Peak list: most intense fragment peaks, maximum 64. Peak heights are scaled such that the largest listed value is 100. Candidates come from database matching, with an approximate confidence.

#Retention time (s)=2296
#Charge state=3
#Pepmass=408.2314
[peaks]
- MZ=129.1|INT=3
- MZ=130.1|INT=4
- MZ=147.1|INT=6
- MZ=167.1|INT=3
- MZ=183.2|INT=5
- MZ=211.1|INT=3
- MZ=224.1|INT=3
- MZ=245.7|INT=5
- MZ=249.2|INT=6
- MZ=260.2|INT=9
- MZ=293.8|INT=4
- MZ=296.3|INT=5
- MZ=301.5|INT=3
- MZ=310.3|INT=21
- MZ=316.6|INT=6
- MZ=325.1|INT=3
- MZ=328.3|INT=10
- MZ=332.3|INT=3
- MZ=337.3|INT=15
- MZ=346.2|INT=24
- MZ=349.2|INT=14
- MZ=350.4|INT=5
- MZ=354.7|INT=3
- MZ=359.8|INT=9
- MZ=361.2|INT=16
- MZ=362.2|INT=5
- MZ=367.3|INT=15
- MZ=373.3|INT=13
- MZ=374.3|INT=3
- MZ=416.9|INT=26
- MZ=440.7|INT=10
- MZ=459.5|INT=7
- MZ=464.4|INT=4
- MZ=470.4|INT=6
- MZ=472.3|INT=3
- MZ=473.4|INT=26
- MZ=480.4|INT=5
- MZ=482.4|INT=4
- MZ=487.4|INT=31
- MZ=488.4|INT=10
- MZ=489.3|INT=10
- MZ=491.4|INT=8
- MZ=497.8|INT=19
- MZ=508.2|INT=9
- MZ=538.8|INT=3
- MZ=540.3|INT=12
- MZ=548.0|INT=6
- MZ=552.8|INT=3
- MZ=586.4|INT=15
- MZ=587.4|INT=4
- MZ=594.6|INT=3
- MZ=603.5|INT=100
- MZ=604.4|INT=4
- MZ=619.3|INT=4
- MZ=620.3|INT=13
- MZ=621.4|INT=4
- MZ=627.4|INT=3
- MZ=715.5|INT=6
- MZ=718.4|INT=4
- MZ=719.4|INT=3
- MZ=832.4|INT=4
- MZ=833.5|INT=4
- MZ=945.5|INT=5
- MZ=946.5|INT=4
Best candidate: QLHEEVNLLK [secure]
Modified residues: none
Formula: C54H91N15O17
Precursor mass error: +0.5 ppm
Intensity explained: 41%
Bonds covered: 8 of 9
Source protein: Coiled-coil domain-containing protein 149 (CCDC149, Q6ZUS6)
Position in protein: 174-183
Organism: Homo sapiens
Peak labels: y1 (147.1) | y2 (260.2) | y3 (373.3) | y4 (487.4) | y5 (586.4) | y5 2+ (293.8) | y6 (715.5) | y8 2+ (491.4) | y9 2+ (548.0) | b4 (508.2) | y1-H2O (129.1) | y1-NH3 (130.1) | y6-H2O 2+ (349.2) | b2-H2O (224.1) | b3-H2O (361.2) | b5-H2O 2+ (310.3) | b7-H2O (832.4) | b7-H2O 2+ (416.9) | b8-H2O 2+ (473.4) | b6-H2O 2+ or y9-H2O 3+ (359.8) | y3 isotope (374.3) | y4 isotope (488.4) | y5 isotope (587.4)

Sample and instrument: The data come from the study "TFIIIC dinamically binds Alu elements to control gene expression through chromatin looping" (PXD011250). Sample origin: Homo sapiens. Sample conditions: extract: chromatin immunoprecipitation, on-bead tryptic digest. Proteins were proteolysed with trypsin. Acquired on LTQ Orbitrap Velos with CID. Fragment masses are of low resolution, good to about 0.5 m/z.